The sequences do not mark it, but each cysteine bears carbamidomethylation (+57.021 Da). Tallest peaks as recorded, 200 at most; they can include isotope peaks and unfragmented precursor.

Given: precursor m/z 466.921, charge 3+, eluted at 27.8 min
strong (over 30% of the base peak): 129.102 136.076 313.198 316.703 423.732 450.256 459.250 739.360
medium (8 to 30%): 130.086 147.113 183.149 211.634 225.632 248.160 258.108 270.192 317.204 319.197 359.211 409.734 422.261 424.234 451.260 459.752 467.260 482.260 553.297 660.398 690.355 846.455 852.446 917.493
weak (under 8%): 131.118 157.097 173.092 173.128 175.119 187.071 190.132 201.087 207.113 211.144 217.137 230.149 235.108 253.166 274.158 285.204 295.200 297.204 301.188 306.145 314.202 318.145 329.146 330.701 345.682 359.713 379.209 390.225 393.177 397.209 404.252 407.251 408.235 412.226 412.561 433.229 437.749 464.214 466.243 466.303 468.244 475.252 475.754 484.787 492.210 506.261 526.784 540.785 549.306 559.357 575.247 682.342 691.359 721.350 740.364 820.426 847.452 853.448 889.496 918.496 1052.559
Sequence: [+43.0058]-LRHPLGEAYATK
Assignment confidence: high, 99%
Elemental formula: C62H99N19O18; Monoisotopic mass: 1397.7415 Da; Share of listed intensity explained: 76%; Backbone bonds with an ion: 11 of 11; Taxon: Homo sapiens; Neutral mass: 1397.741 Da; Residues whose order the peaks leave open: none
Labelled peaks: 450.26 = b3, 313.20 = b2, 136.08 = Y immonium, 423.73 = b7++, 459.25 = b8++, 129.10 = a1, 739.36 = y7, 183.15 = internal PL-CO, 248.16 = y2, 147.11 = y1, 917.49 = b8, 130.09 = y1-NH3, 319.20 = y3, 459.75 = b8++ isotope, 258.11 = internal GEA, 422.26 = a3, 225.63 = b3++, 660.40 = b5, 451.26 = b3 isotope, 482.26 = y4, 424.23 = b7++ isotope, 553.30 = y5, 359.21 = b6++, 852.45 = y8, 846.46 = b7, 740.36 = y7 isotope, 274.16 = b4++, 235.11 = internal AY, 330.70 = b5++, 230.15 = y2-H2O, 918.50 = b8 isotope, 211.14 = internal PL, 721.35 = y7-H2O, 853.45 = y8 isotope, 314.20 = b2 isotope, 433.23 = b3-NH3, 187.07 = internal GE, 475.25 = y9++, 207.11 = internal AY-CO, 468.24 = internal PLGEA, 397.21 = internal PLGE, 173.09 = internal AT, 285.20 = a2, 889.50 = a8, 540.79 = b9++, 359.71 = b6++ isotope, 301.19 = y3-H2O, 475.75 = y9++ isotope, 201.09 = internal EA, 682.34 = y6, 157.10 = b1, 847.45 = b7 isotope, 306.15 = internal AYA

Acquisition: Sample: Homo sapiens. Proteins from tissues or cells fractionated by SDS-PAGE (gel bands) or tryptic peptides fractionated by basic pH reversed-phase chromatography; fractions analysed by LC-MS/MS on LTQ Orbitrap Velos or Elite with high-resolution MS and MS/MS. Sample conditions: clinical group: histologically normal; time: fetal; material: testis; extract: basic reversed-phase peptide fractionation; method: basic reversed-phase fractionation, LTQ Orbitrap Elite; fraction: 05. Enzymatic digestion was performed using trypsin. The spectra were recorded with HCD fragmentation.